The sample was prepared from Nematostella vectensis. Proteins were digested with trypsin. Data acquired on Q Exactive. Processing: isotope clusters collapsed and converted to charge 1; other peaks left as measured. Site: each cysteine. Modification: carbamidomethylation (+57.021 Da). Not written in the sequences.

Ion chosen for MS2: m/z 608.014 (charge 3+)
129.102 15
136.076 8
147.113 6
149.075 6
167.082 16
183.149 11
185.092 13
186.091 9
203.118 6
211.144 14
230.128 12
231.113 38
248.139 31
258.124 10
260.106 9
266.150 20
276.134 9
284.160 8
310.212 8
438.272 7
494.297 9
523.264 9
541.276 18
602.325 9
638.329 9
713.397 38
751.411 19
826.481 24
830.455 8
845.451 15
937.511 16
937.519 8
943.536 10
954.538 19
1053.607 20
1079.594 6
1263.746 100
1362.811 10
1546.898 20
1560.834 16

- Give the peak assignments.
  147.113: y1, 713.397: y6, 826.481: y7, 954.538: y8, 1053.607: y9, 1263.746: y11, 1362.811: y12, 1546.898: y14, 276.134: b2, 129.102: y1-18, 937.511: y8-17, 258.124: b2-18, 541.276: b5-18, 638.329: b6-18, 751.411: b7-18, 248.139: a2, 167.082: int PS-18, 183.149: int PL-28, 185.092: int PS, 211.144: int PL, 266.150: int PSV-18, 284.160: int PSV, 310.212: int VPL, 438.272: int PLVQ, 494.297: int PSVPL

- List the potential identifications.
  QFPSVPLVQLGSFFKK
Reliability: secure

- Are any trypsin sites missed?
  Missed cleavage count: 1; located after K15.